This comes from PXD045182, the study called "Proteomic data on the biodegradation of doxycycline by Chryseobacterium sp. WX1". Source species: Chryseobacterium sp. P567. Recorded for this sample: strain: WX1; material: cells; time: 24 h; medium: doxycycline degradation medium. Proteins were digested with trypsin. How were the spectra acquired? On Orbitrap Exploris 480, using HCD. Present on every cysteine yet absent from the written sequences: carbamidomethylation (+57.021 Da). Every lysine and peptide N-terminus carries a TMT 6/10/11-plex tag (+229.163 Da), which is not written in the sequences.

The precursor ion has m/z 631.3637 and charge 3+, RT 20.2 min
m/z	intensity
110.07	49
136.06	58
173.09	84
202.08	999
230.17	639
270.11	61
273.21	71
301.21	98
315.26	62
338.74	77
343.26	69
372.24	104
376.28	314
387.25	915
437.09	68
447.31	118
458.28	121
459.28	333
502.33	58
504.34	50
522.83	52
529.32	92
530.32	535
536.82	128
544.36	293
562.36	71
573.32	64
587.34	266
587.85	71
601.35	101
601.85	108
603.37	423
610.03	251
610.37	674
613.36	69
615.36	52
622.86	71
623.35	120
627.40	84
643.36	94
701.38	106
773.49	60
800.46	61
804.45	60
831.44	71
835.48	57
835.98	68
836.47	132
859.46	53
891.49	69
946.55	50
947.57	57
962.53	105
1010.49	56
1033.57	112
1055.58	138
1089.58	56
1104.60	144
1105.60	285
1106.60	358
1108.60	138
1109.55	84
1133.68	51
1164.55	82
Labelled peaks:
whole tag: 230.17
y1: 376.28
b3++: 387.25
y2: 447.31
b6++: 536.82
y3: 544.36
b7++: 601.35
b7++ M+1: 601.85
p-CH4SO+++: 610.03
y4-CH4SO: 627.40
b3: 773.49
Shortlist:
- KAN(deam)GLEEM(ox)PAK (prob. 98%)
PTMs: deamidation on N3 and oxidation on M8; Monoisotopic mass: 1891.0693 Da; Precursor neutral mass: 1891.069 Da